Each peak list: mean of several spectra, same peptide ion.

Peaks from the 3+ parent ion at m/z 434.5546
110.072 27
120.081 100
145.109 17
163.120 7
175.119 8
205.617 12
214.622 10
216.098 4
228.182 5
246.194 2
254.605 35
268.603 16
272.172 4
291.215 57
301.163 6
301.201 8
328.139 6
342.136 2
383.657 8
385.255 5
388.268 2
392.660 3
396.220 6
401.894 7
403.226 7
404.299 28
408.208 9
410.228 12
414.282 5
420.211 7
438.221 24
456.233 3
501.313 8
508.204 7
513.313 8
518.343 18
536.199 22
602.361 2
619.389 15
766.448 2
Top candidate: (itraq4)-S(ph)SHFTNIK(itraq4) (confidence 0.55); (itraq4)-SS(ph)HFTNIK(itraq4) (confidence 0.40)
Too few site-determining ions to place the modification firmly.
Protein: Zinc finger E-box-binding homeobox 2 (Zeb2, Q9R0G7)
Position in protein: 763-770
Species: Mus musculus
Peak annotations for the first candidate:
110.072 27 imm(H)
120.081 100 imm(F)
145.109 17 whole tag
163.120 7 none
175.119 8 none
205.617 12 none
214.622 10 none
216.098 4 TN internal
228.182 5 none
246.194 2 none
254.605 35 none
268.603 16 b3(2+)
272.172 4 none
291.215 57 y1
301.163 6 b2-H3PO4
301.201 8 none
328.139 6 none
342.136 2 b4(2+)
383.657 8 b5-H2O(2+)
385.255 5 none
388.268 2 none
392.660 3 b5(2+)
396.220 6 none
401.894 7 precursor-H3PO4(3+)
403.226 7 none
404.299 28 y2
408.208 9 none
410.228 12 none
414.282 5 none
420.211 7 none
438.221 24 b3-H3PO4
456.233 3 none
501.313 8 y3-NH3
508.204 7 a3
513.313 8 none
518.343 18 y3
536.199 22 b3
602.361 2 y4-NH3
619.389 15 y4
766.448 2 none

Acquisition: Sample: Mus musculus. Fragmentation = HCD.